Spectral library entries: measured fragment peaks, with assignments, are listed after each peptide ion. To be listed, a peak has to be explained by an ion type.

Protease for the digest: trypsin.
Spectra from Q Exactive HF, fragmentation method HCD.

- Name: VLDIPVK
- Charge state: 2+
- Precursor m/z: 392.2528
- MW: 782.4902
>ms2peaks
129.103: 179 "y1-H2O"
130.086: 516 "y1-NH3"
147.113: 428 "y1"
185.165: 752 "a2"
213.160: 143 "b2"
246.182: 69 "y2"
325.225: 87 "y3-H2O"
326.168: 101 "int(DIP)"
343.234: 999 "y3"
425.238: 61 "int(DIPV)"
456.318: 199 "y4"
571.345: 251 "y5"
684.426: 274 "y6"
Confidence in the match: 0.99

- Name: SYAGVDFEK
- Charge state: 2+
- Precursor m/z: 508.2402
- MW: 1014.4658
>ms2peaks
101.072: 25 "int(AG-CO)"
120.081: 162 "imm(F)"
129.066: 25 "int(AG)"
129.103: 56 "y1-H2O"
130.086: 43 "y1-NH3"
136.076: 228 "imm(Y)"
147.113: 113 "y1"
207.113: 23 "int(YA-CO)"
223.108: 999 "a2"
228.134: 30 "int(AGV)"
235.108: 23 "int(YA)"
251.103: 169 "b2"
258.145: 52 "y2-H2O"
263.102: 21 "int(DF)"
272.124: 40 "int(GVD)"
276.156: 41 "y2"
343.160: 52 "int(AGVD)"
423.226: 63 "y3"
538.253: 40 "y4"
694.345: 114 "y6"
765.378: 277 "y7"
Confidence in the match: 0.99

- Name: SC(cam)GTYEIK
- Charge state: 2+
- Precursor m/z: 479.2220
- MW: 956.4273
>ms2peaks
102.055: 111 "imm(E)"
129.103: 650 "y1-H2O"
130.087: 372 "y1-NH3"
133.043: 124 "imm(C(cam))"
136.076: 999 "imm(Y)"
147.113: 834 "y1"
220.075: 148 "a2"
242.187: 75 "y2-H2O"
248.070: 238 "b2"
260.197: 576 "y2"
304.130: 155 "int(GTY-H2O)"
322.139: 66 "int(GTY)"
371.228: 93 "y3-H2O"
435.706: 70 "y7++"
451.182: 192 "int(GTYE)"
552.303: 108 "y4"
653.352: 94 "y5"
692.358: 86 "y6-H2O"
710.372: 584 "y6"
870.400: 76 "y7"
Confidence in the match: 0.99

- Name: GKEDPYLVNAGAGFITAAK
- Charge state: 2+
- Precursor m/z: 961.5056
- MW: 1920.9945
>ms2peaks
120.081: 270 "imm(F)"
129.103: 783 "y1-H2O"
136.076: 718 "imm(Y)"
186.123: 622 "b2"
218.149: 502 "y2"
261.122: 322 "int(PY)"
315.169: 365 "b3"
374.208: 259 "int(PYL)"
390.236: 532 "y4"
430.193: 999 "b4"
707.401: 233 "y7"
835.468: 586 "y9"
902.453: 393 "b8"
906.501: 431 "y10"
1020.539: 682 "y11"
1119.599: 652 "y12"
1232.693: 341 "y13"
1492.799: 866 "y15"
Confidence in the match: 0.99

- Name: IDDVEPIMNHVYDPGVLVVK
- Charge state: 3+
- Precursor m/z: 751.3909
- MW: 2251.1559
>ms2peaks
110.072: 109 "imm(H)"
129.102: 155 "y1-H2O"
130.086: 188 "y1-NH3"
136.076: 121 "imm(Y)"
147.113: 336 "y1"
155.082: 89 "int(PG)"
183.149: 210 "int(PI-CO)"
187.108: 361 "int(DV-CO)"
201.124: 434 "a2"
211.144: 141 "int(PI)"
215.102: 161 "int(DV)"
229.118: 593 "b2"
231.061: 86 "int(DD)"
246.181: 466 "y2"
254.150: 139 "int(PGV)"
330.130: 224 "int(DDV)"
344.145: 999 "b3"
345.250: 189 "y3"
367.233: 108 "int(PGVL)"
383.150: 93 "int(MNH)"
415.220: 229 "a4"
443.213: 121 "b4"
456.228: 94 "int(PIMN)"
458.333: 161 "y4"
459.172: 172 "int(DDVE)"
466.303: 95 "int(PGVLV)"
593.284: 122 "int(PIMNH)"
692.352: 79 "int(PIMNHV)"
711.476: 695 "y7"
735.892: 102 "y13++"
826.507: 87 "y8"
832.439: 87 "y15-NH3++"
840.959: 605 "y15++"
989.564: 209 "y9"
1070.032: 134 "y19++"
1088.628: 78 "y10"
1339.727: 92 "y12"
Confidence in the match: 0.99